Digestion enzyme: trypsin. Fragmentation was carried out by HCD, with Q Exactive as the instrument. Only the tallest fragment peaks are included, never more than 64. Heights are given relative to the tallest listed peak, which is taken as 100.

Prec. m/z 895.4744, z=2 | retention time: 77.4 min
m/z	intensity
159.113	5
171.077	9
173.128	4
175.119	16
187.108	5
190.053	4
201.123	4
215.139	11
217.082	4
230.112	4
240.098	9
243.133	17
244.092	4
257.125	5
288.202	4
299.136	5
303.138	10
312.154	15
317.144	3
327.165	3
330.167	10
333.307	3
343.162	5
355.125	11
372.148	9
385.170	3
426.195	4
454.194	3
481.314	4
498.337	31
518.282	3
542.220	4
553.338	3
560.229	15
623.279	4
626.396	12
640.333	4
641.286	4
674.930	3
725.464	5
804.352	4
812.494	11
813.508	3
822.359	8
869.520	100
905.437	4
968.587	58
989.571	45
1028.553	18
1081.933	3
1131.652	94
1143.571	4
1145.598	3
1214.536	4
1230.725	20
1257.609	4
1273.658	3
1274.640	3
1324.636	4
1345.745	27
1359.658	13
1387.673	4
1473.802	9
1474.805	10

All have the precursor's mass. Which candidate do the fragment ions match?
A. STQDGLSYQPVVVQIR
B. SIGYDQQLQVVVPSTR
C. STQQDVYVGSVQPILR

Choice C (STQQDVYVGSVQPILR). The matched b and y ions number 4 for A, 3 for B and 15 for C.

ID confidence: near certain, 99%
Peak labels: y1 (175.12), y2 (288.20), y4 (498.34), y5 (626.40), y6 (725.46), y7 (812.49), y8 (869.52), y9 (968.59), y10 (1131.65), y11 (1230.73), y12 (1345.75), y13 (1473.80), b3 (317.14), b5 (560.23), b7 (822.36), y4-17 (481.31), b2-18 (171.08), b3-18 (299.14), b5-18 (542.22), b6-18 (641.29), b7-18 (804.35), int. SV-28 (159.11), int. SV (187.11), int. TQ (230.11), int. QD (244.09), int. QQ (257.13), int. QDV (343.16), int. QQD (372.15), y13 isotope (1474.81)
Further peaks fit a co-eluting peptide: LESVSEDPTQLAEIEK/2 at m/z 894.45, with b2 (243.13), b3 (330.17), y4 (518.28), y9 (1028.55), y12 (1359.66)